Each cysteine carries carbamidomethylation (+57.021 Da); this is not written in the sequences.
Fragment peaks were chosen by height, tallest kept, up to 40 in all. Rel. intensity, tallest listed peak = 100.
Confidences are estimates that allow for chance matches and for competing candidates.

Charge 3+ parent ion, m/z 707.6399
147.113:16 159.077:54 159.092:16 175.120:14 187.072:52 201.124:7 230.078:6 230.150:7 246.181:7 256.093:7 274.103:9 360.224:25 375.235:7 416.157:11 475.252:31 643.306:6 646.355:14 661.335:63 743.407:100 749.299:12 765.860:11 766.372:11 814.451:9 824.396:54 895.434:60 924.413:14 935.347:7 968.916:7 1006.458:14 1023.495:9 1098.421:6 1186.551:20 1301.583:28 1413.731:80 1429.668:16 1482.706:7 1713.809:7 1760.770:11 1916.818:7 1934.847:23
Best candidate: GESSDDTKDYQAYWDNVK
Assignment confidence: near certain
Mods: none; Chemical formula: C91H129N23O36; Precursor error: +0.4 ppm; Protein: Phenylalanine--tRNA ligase alpha subunit (SMACR_09396, A0A8S8ZH54); Position in protein: 296-313; Taxon: Sordaria macrospora
Assignments: y1 = 147.113, a2 = 159.077, immonium W = 159.092, b2 = 187.072, int. DN = 230.078, int. TK = 230.150, y2 = 246.181, b3-H2O = 256.093, b3 = 274.103, y3 = 360.224, int. WDN = 416.157, y4 = 475.252, y5 = 661.335, y12^2+ = 765.860, y6 = 824.396, y7 = 895.434, y15^2+ = 924.413, b9 = 935.347, y8-NH3 = 1006.458, y8 = 1023.495, b10 = 1098.421, y9 = 1186.551, y10 = 1301.583, y11 = 1429.668, y14 = 1760.770, y16-H2O = 1916.818, y16 = 1934.847

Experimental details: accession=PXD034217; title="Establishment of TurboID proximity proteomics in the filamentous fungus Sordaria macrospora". Source species: Sordaria macrospora. The sample: material: mycelium; medium: Sordaria Westergaard's medium with 50 nM biotin and 40 mg/L arginine; time: 4 days growth; treatment: biotin boost 10 µM, 30 min; extract: biotin affinity purification (Strep-Tactin). Protease for the digest: trypsin. Data were collected on Q Exactive HF. Fragment m/z values are singly charged equivalents where a charge could be assigned, and as recorded otherwise.